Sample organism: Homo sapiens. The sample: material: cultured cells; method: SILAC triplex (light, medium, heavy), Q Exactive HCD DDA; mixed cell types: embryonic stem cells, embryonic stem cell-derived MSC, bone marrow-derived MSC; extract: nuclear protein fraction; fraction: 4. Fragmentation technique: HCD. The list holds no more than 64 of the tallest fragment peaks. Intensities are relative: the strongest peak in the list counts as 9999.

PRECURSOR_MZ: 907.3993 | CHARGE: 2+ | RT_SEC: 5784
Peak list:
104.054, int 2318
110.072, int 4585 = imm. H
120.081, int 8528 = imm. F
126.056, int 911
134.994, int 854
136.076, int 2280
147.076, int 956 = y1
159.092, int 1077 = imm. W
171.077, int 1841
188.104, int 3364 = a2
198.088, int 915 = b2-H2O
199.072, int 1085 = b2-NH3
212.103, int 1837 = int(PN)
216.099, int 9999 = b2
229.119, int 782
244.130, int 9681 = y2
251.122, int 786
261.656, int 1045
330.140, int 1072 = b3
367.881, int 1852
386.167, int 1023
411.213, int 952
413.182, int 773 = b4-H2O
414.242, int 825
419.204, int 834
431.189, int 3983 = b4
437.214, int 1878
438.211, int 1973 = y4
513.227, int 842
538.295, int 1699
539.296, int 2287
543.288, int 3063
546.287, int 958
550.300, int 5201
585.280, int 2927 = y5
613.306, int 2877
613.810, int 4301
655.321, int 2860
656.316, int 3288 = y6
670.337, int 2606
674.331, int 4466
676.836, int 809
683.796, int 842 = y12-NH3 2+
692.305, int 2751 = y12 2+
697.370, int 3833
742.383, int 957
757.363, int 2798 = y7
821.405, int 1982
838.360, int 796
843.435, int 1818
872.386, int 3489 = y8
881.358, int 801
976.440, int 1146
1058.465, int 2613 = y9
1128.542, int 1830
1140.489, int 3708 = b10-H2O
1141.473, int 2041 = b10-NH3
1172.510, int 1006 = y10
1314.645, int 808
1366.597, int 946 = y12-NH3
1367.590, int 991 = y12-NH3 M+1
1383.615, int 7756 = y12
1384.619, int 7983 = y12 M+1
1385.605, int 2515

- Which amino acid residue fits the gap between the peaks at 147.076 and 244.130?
  The residue mass of proline (P) is 97.053, which matches the gap of 97.054.

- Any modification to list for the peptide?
  Nope.

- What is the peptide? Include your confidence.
  1. NTNTPNNWDTAFGHPQ: 99%

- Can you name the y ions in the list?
  y1, y2, y4, y5, y6, y7, y8, y9, y10 and y12.

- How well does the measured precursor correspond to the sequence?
  m/z calculated: 907.3981. Resulting error: +1.4 ppm.